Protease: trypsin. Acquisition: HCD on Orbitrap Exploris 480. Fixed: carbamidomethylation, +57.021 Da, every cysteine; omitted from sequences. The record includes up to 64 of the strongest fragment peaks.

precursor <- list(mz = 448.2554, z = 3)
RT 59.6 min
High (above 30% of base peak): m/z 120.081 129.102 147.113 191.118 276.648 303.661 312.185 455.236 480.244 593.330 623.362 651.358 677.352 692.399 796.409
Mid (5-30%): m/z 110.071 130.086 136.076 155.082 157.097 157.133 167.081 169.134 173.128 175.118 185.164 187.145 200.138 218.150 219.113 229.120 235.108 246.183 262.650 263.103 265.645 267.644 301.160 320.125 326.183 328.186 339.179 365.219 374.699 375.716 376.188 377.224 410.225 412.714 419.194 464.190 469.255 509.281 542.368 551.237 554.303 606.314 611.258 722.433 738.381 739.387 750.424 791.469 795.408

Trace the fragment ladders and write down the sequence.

Precursor record: m/z 448.2554 | charge 3+ | neutral mass 1341.744 Da.

Stepping through the y ions from the C-terminus, beginning from water plus a proton (19.018):
y1 147.113: +128.095 = K
y2 218.150: +71.037 = A
y3 365.219: +147.069 = F
y4 480.244: +115.025 = D
y5 593.330: +113.086 = L/I
y6 692.399: +99.069 = V
y7 791.469: +99.070 = V
MH+ minus the last y ion: 551.28 = residues left unassigned

b fragments, read from the N-terminus, starting with one proton (1.007):
b(n) 301.160: +300.153 = residues left unassigned
b(n) 455.236: +154.076 = a gap that fits G + P (order open)
b(n) 651.358: +196.122 = a gap that fits P + V (order open)
b(n) 750.424: +99.066 = V

Between the cleavages of b 455.236 and y 791.469, by the precursor mass: 97.05 = P

These singly charged ions give only part of the sequence: [300.153 Da][154.076 Da]PVVLDFAK. Any L could be I.

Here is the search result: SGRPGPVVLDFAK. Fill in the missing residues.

- SGR: calculated 300.155, observed 300.153
- PG: calculated 154.074, observed 154.076
Whole peptide: calculated 1341.740 Da, measured 1341.744.

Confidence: 99%
Fragment matches: [(120.08, "imm. F"), (129.10, "y1-H2O"), (130.09, "y1-NH3"), (147.11, "y1"), (155.08, "internal-PG"), (191.12, "internal-FA-CO"), (200.14, "y2-H2O"), (218.15, "y2"), (219.11, "internal-FA"), (229.12, "internal-LD"), (235.11, "internal-DF-CO"), (263.10, "internal-DF"), (267.64, "b6-H2O++"), (276.65, "b6++"), (301.16, "b3"), (326.18, "b7++"), (328.19, "internal-VLD"), (365.22, "y3"), (375.72, "b8++"), (376.19, "internal-LDF"), (455.24, "b5"), (480.24, "y4"), (554.30, "b11-H2O++"), (593.33, "y5"), (651.36, "b7"), (692.40, "y6"), (722.43, "a8"), (750.42, "b8"), (791.47, "y7")]
Another precursor seems to contribute: VGDFVMVK [z=2] - b2 157.10, y2 246.18, y3 377.22, b4 419.19, y5 623.36, y6 738.38, y7 795.41